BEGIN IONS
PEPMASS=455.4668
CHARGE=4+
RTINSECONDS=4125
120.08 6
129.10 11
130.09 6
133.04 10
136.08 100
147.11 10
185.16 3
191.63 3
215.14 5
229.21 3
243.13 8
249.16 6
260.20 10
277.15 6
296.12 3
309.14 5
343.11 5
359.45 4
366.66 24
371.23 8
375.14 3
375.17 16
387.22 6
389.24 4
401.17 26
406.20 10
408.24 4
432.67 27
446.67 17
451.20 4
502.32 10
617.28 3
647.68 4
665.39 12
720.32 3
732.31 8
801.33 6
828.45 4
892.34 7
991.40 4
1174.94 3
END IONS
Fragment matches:
* 129.10 = y1-H2O
* 130.09 = y1-NH3
* 133.04 = imm C(cam)
* 136.08 = imm Y
* 147.11 = y1
* 215.14 = int. LE-CO
* 243.13 = int. LE
* 249.16 = int. YL-CO
* 260.20 = y2
* 277.15 = int. YL
* 309.14 = b5++
* 366.66 = b6++
* 371.23 = y3-H2O
* 389.24 = y3
* 406.20 = int. YLE
* 446.67 = b7++
* 502.32 = y4
* 617.28 = b5
* 665.39 = y5
* 732.31 = b6
* 828.45 = y6
* 892.34 = b7
* 991.40 = b8
Hits:
#1 HDHLNDC[Carbamidomethyl]VYYLEIK, very strong, 99%
Calculated monoisotopic mass: 1817.8407 Da
Intensity explained: 69%
Backbone bonds with an ion: 9 of 13
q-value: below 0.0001
Stretches of unproven order: H1-N5

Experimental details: The proteins underwent trypsin digestion. Spectra from Orbitrap Exploris 480, fragmentation method HCD.